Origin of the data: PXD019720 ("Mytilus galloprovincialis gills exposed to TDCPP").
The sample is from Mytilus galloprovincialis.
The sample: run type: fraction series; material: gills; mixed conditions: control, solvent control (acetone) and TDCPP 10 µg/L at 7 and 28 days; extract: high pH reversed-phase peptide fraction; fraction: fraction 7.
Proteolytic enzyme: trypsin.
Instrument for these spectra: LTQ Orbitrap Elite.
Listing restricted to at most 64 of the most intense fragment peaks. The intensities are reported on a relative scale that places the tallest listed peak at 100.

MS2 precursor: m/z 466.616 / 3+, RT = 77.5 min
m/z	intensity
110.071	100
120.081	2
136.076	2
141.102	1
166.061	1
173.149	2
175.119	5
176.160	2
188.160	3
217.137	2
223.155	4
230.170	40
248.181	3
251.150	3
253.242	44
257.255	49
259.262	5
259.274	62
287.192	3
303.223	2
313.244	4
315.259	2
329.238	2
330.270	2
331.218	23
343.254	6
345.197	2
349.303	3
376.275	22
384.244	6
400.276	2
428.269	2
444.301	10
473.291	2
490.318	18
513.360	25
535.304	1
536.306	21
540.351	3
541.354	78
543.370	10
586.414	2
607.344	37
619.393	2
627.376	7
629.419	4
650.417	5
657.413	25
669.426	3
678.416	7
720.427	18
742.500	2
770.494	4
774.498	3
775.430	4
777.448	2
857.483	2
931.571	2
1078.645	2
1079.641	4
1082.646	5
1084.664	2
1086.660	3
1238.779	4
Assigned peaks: 376.275 y(1), 536.306 y(2), 607.344 y(3), 720.427 y(4), 857.483 y(5), 331.218 b(1), 428.269 b(2), 541.354 b(3), 678.416 b(4), 303.223 a(1), 400.276 a(2), 513.360 a(3), 650.417 a(4), 223.155 int LH-CO, 251.150 int LH, 110.071 imm H, 230.170 intact tag
Top candidate: [TMT6plex]-TPLHIAC[Carbamidomethyl]K[TMT6plex] (confidence 90%) or [TMT6plex]-TPLHLAC[Carbamidomethyl]K[TMT6plex] (confidence 5%)
Modifications: a TMT 6/10/11-plex tag on the N-terminus, carbamidomethylation on C7 and a TMT 6/10/11-plex tag on K8; Molecular formula: C57[13C]8H110N14[15N]2O15S; Explained intensity: 54%; Cleavages seen: 7 of 7